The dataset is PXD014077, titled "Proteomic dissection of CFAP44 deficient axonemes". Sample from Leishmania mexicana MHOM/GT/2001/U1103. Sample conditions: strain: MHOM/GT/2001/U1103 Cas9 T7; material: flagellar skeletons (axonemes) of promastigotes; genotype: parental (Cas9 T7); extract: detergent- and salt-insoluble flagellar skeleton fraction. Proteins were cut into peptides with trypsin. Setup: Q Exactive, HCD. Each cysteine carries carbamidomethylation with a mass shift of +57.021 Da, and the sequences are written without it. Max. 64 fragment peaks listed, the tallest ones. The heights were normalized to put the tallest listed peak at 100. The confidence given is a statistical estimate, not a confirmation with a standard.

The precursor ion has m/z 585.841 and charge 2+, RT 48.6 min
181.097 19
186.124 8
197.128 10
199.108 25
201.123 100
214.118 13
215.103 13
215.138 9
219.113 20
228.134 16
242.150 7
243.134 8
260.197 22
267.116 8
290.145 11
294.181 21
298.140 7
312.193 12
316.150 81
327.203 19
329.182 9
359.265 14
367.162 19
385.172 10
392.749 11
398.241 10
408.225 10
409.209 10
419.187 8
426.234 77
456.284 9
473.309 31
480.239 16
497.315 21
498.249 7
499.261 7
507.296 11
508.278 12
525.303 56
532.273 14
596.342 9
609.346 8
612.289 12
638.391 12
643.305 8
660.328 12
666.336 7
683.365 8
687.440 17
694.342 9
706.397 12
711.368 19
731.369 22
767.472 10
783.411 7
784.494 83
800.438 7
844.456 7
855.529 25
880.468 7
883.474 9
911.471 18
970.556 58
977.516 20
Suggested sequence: TVDAPTLNVLK (secure)
Modifications: none | Calculated mass: 1169.6656 Da | Intensity explained: 66% | From protein: Uncharacterized protein (LMXM_32_2460, E9B485) | Location: 54-64 | Taxon: Leishmania mexicana
Matched peaks:
- 260.197: y2
- 359.265: y3
- 473.309: y4
- 687.440: y6
- 784.494: y7
- 392.749: y7++
- 855.529: y8
- 970.556: y9
- 201.123: b2
- 316.150: b3
- 456.284: y4-NH3
- 767.472: y7-NH3
- 298.140: b3-H2O
- 181.097: int(PT-H2O)
- 186.124: int(NV-CO)
- 197.128: int(TL-H2O)
- 199.108: int(PT)
- 214.118: int(NV)
- 215.103: int(VD)
- 215.138: int(TL)
- 228.134: int(LN)
- 294.181: int(PTL-H2O)
- 312.193: int(PTL)
- 327.203: int(LNV)
- 329.182: int(TLN)
- 385.172: int(DAPT)
- 426.234: int(PTLN)
- 525.303: int(PTLNV)
- 638.391: int(PTLNVL)